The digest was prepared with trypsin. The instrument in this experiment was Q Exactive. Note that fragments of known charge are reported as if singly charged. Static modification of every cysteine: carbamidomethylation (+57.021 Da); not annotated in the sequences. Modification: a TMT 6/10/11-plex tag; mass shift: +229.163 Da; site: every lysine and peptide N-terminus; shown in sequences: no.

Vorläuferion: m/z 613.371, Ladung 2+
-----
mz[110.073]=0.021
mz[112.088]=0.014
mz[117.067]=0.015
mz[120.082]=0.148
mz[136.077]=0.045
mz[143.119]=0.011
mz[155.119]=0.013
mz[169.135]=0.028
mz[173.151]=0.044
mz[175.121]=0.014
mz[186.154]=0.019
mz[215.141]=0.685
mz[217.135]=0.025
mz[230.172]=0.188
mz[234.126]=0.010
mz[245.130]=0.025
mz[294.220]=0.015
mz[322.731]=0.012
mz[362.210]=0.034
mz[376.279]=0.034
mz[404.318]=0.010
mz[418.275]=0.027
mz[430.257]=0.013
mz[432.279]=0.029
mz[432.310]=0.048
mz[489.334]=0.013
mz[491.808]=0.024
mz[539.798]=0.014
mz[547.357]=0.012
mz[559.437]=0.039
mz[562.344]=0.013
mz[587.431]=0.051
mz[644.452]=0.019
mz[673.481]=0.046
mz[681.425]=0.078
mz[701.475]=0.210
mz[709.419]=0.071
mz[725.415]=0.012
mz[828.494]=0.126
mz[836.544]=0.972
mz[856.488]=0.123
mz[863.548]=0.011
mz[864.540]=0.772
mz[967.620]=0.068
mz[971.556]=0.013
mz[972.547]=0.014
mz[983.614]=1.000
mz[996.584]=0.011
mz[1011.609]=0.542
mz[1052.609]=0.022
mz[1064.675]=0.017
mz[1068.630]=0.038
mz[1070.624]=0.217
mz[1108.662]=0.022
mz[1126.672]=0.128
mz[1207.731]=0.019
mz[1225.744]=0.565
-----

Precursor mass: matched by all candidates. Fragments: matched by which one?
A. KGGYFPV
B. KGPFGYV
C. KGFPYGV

The answer is A. b and y ions that find a matching peak: 8 for A, 3 for B and 3 for C.

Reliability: 98%
Labelled peaks:
120.082	immonium F
136.077	immonium Y
215.141	y2
230.172	cleaved tag
362.210	y3
559.437	a1
587.431	b1
644.452	b2
673.481	a3
701.475	b3
836.544	a4
864.540	b4
983.614	a5
1011.609	b5
1108.662	b6
1225.744	precursor